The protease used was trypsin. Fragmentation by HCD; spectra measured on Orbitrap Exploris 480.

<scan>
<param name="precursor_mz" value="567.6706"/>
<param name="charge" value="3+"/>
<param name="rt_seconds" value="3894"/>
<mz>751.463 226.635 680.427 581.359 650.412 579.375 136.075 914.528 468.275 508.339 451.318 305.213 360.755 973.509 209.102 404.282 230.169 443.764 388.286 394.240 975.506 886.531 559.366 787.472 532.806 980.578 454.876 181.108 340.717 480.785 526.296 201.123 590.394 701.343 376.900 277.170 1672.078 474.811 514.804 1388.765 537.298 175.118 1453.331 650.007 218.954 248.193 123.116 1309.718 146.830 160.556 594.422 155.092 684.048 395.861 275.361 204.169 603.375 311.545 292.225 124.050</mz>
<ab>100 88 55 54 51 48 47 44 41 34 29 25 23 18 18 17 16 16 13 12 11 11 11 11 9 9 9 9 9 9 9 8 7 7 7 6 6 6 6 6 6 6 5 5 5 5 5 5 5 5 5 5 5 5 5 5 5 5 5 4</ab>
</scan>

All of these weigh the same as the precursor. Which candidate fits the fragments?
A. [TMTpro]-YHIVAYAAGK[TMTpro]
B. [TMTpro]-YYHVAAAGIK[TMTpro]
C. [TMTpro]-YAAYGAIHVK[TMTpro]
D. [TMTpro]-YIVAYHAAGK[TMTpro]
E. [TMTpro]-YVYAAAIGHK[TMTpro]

D, peptide [TMTpro]-YIVAYHAAGK[TMTpro].

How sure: secure
Matched peaks: 451.318 (y1); 508.339 (y2); 579.375 (y3); 650.412 (y4); 787.472 (y5); 394.240 (y5²⁺); 468.275 (b1); 581.359 (b2); 680.427 (b3); 751.463 (b4); 914.528 (b5); 526.296 (b6²⁺); 886.531 (a5); 181.108 (int. HA-CO); 209.102 (int. HA); 136.075 (immonium Y); 305.213 (tag ion)